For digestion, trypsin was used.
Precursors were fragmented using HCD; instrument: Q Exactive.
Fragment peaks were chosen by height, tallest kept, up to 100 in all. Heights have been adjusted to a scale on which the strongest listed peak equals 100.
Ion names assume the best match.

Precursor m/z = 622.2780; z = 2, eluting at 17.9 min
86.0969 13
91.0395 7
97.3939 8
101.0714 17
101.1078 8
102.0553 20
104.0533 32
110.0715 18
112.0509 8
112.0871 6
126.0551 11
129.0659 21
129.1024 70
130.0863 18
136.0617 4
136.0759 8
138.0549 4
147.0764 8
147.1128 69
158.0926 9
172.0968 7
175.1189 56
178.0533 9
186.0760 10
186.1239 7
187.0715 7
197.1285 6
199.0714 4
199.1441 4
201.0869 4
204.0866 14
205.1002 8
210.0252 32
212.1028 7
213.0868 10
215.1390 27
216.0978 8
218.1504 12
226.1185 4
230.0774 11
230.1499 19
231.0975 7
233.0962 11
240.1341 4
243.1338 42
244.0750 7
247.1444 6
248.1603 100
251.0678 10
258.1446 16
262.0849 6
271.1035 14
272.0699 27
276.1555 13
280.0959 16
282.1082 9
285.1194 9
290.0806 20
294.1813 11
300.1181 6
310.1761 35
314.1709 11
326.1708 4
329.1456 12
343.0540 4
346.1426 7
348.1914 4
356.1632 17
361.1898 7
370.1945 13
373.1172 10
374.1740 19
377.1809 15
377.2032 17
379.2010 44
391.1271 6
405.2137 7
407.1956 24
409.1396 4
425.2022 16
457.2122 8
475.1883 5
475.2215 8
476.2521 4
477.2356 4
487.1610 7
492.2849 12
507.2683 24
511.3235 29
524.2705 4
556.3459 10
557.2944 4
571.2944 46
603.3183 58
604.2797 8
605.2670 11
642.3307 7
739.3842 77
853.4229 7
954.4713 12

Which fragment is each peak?
175.1189 -> y1 +R; 571.2944 -> y6; 642.3307 -> y7 +A; 739.3842 -> y8 +P; 370.1945 -> y8^2; 853.4229 -> y9 +N; 954.4713 -> y10 +T; 290.0806 -> b2 +EC[Carbamidomethyl]; 391.1271 -> b3 +T; 158.0926 -> y1-NH3; 457.2122 -> y5-NH3; 272.0699 -> b2-H2O; 373.1172 -> b3-H2O; 487.1610 -> b4-H2O; 102.0553 -> a1; 262.0849 -> a2; 240.1341 -> internal-APA; 112.0871 -> imm R-NH3

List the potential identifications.
1) EC[Carbamidomethyl]TNPAPANGGR (0.99)

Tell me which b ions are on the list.
b2 and b3.